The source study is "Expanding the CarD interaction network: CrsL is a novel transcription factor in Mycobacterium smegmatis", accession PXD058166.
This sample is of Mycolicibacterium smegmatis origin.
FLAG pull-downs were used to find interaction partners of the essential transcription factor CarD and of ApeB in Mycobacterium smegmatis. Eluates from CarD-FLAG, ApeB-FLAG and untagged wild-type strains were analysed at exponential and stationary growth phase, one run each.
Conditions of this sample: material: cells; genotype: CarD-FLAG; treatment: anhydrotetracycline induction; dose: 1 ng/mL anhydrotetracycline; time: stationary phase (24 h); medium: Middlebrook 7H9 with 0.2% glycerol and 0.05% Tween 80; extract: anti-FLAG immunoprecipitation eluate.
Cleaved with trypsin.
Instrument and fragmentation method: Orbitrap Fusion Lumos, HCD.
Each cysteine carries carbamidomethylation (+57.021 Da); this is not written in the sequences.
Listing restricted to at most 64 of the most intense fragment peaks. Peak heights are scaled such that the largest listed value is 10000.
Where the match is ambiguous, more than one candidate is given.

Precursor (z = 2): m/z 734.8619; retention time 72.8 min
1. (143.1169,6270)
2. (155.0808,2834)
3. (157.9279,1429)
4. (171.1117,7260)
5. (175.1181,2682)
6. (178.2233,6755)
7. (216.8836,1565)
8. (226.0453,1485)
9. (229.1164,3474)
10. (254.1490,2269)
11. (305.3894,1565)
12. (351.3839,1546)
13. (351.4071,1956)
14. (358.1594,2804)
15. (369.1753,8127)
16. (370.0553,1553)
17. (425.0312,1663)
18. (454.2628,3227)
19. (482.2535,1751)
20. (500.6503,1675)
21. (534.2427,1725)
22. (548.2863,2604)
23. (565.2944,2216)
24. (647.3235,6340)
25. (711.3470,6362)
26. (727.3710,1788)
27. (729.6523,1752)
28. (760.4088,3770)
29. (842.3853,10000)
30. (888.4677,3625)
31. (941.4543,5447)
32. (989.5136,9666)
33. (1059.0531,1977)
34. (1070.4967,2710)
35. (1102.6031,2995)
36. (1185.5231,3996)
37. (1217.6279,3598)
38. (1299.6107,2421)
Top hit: AVIDEVMYELMR, confident, 99%
PTMs: none; Formula: C64H105N15O20S2; Calculated mass: 1467.7102 Da; Protein's organism: Mycolicibacterium smegmatis; Measured neutral mass: 1467.709 Da; Order not shown by the fragments: A1-V2, E9-M11
Ion assignments:
1. (143.1169,6270) "a2"
2. (155.0808,2834) "none"
3. (157.9279,1429) "none"
4. (171.1117,7260) "b2"
5. (175.1181,2682) "y1"
6. (178.2233,6755) "none"
7. (216.8836,1565) "none"
8. (226.0453,1485) "none"
9. (229.1164,3474) "none"
10. (254.1490,2269) "none"
11. (305.3894,1565) "none"
12. (351.3839,1546) "none"
13. (351.4071,1956) "none"
14. (358.1594,2804) "int. IDE"
15. (369.1753,8127) "none"
16. (370.0553,1553) "none"
17. (425.0312,1663) "none"
18. (454.2628,3227) "none"
19. (482.2535,1751) "none"
20. (500.6503,1675) "none"
21. (534.2427,1725) "none"
22. (548.2863,2604) "y4"
23. (565.2944,2216) "none"
24. (647.3235,6340) "none"
25. (711.3470,6362) "y5"
26. (727.3710,1788) "none"
27. (729.6523,1752) "none"
28. (760.4088,3770) "none"
29. (842.3853,10000) "y6"
30. (888.4677,3625) "none"
31. (941.4543,5447) "y7"
32. (989.5136,9666) "none"
33. (1059.0531,1977) "none"
34. (1070.4967,2710) "y8"
35. (1102.6031,2995) "none"
36. (1185.5231,3996) "y9"
37. (1217.6279,3598) "none"
38. (1299.6107,2421) "none"